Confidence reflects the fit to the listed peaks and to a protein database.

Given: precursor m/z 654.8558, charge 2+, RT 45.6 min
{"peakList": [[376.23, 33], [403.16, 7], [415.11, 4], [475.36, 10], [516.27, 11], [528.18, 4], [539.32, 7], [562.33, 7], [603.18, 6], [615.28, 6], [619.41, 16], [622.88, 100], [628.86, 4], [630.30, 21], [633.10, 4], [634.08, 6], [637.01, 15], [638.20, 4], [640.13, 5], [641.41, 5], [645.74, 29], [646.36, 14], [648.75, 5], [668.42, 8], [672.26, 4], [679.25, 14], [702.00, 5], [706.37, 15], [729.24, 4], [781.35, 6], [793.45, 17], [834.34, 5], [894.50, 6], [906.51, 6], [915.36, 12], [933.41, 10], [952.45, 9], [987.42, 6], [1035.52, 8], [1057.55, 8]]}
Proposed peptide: C(+57.02)IELSSGSVK(+229.16), 99%
Modified residues: carbamidomethylation on C1 and a TMT 6/10/11-plex tag on K10; Elemental formula: C52[13C]4H98N13[15N]O19S; Theoretical neutral mass: 1307.6958 Da; Precursor mass error: +1.0 ppm; Bond coverage: 8 of 9; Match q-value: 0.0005; From protein: Sodium/potassium-transporting ATPase subunit alpha-3 (ATP1A3, P13637); Residues: 449-458; Stretches of unproven order: C1-I2
Ion assignments: 376.23 (y1) | 475.36 (y2) | 562.33 (y3) | 619.41 (y4) | 706.37 (y5) | 793.45 (y6) | 906.51 (y7) | 1035.52 (y8) | 403.16 (b3) | 516.27 (b4) | 603.18 (b5) | 834.34 (b8) | 933.41 (b9) | 672.26 (b6-H2O) | 729.24 (b7-H2O) | 915.36 (b9-H2O) | 645.74 (p-H2O(2+))

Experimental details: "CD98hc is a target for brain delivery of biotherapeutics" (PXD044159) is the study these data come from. The origin of the sample is Homo sapiens. The proteins underwent trypsin digestion. Run on Orbitrap Fusion, fragmented with CID. Fragment masses are of low resolution, good to about 0.5 m/z.